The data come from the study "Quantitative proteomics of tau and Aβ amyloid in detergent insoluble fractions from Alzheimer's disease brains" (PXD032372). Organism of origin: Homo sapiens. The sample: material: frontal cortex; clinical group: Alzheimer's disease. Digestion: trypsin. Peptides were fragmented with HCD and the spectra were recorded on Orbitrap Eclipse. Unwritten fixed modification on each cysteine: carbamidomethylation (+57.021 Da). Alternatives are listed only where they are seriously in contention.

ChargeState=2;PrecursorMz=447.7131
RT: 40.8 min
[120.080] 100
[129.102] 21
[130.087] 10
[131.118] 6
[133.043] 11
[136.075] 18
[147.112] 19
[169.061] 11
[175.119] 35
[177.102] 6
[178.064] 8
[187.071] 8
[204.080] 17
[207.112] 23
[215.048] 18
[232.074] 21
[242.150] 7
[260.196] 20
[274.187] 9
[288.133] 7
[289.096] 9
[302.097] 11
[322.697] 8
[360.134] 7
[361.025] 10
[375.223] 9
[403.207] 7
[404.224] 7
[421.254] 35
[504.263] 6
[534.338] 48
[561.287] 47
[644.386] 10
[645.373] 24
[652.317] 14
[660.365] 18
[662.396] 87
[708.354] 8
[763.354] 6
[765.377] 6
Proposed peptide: EGFGEDLK
Chance of being right: 99%
Modified residues: none
Molecular formula: C39H59N9O15
Monoisotopic mass: 893.4131 Da
Precursor error: -1.6 ppm
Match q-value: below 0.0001
Organism: Homo sapiens
Measured neutral mass: 893.412 Da
Stretches of unproven order: none
Peak annotations: 120.08 = imm(F), 129.10 = y(1)-H2O, 130.09 = y(1)-NH3, 147.11 = y(1), 169.06 = b(2)-H2O, 187.07 = b(2), 260.20 = y(2), 302.10 = int GED, 375.22 = y(3), 504.26 = y(4), 561.29 = y(5), 708.35 = y(6), 765.38 = y(7)
Another precursor seems to contribute: ACQIFVR/2 at m/z 447.24, with 175.12 = y(1), 232.07 = b(2), 274.19 = y(2), 360.13 = b(3), 421.25 = y(3), 534.34 = y(4), 662.40 = y(5)